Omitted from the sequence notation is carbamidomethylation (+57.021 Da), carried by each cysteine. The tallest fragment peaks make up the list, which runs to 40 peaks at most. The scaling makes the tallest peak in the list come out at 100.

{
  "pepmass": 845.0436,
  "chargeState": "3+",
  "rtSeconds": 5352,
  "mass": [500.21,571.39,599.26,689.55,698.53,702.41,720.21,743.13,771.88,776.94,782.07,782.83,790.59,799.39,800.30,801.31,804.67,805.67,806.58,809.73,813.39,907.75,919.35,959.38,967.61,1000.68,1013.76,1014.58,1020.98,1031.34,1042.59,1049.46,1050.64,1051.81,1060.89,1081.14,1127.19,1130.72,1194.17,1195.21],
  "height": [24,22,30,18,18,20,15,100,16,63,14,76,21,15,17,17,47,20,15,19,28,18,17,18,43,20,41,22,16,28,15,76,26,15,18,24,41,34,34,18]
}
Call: SGAGTEDSACIPWAYYS(fo)TVDQVK
Assignment confidence: 0.30
Alternative assignments: anything else (prob. 0.70)
Neutral mass: 2532.109 Da
Matched peaks: 689.55 is y6 | 804.67 is y7 | 967.61 is y8 | 1130.72 is y9 | 743.13 is y12 2+ | 799.39 is y13 2+ | 1049.46 is b11 | 702.41 is b14 2+ | 1194.17 is b22 2+ | 805.67 is y7 isotope | 1050.64 is b11 isotope

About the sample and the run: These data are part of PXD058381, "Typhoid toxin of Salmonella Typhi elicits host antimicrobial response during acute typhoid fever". The sample analysed here came from Homo sapiens. Recorded for this sample: material: blood plasma, immunodepleted of 14 abundant proteins. Digestion enzyme: trypsin. The instrument in this experiment was LTQ Orbitrap Elite; ions were fragmented by CID. Expect fragment mass errors of up to 0.5 m/z.